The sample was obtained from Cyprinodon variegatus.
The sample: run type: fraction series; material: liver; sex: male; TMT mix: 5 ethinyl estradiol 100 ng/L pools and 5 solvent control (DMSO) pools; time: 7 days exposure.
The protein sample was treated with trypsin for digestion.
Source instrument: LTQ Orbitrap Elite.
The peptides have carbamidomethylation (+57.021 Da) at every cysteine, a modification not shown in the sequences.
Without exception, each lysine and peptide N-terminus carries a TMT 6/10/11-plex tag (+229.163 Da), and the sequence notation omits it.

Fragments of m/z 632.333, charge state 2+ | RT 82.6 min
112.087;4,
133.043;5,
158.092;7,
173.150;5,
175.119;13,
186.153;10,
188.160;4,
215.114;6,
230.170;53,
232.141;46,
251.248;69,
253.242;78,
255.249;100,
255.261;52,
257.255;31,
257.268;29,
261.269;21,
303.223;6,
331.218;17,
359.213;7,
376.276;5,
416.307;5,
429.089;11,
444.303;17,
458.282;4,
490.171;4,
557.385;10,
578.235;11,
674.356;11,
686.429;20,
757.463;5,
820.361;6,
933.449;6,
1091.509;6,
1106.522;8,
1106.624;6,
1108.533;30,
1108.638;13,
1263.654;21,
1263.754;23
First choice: TLLEACDGR - near certain
Modifications: only the fixed ones
Calculated mass: 1262.6492 Da
Matched intensity: 33%
Bonds covered: 7 of 8
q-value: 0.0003
Precursor neutral mass: 1262.651 Da
Residues whose order the peaks leave open: C6-D7
Peak labels: 175.119 [y1], 232.141 [y2], 578.235 [y5], 820.361 [y7], 933.449 [y8], 331.218 [b1], 444.303 [b2], 557.385 [b3], 686.429 [b4], 757.463 [b5], 158.092 [y1-NH3], 215.114 [y2-NH3], 490.171 [y4-NH3], 303.223 [a1], 416.307 [a2], 1263.654 [precursor], 112.087 [immonium R-NH3], 133.043 [immonium C(cam)], 230.170 [whole tag]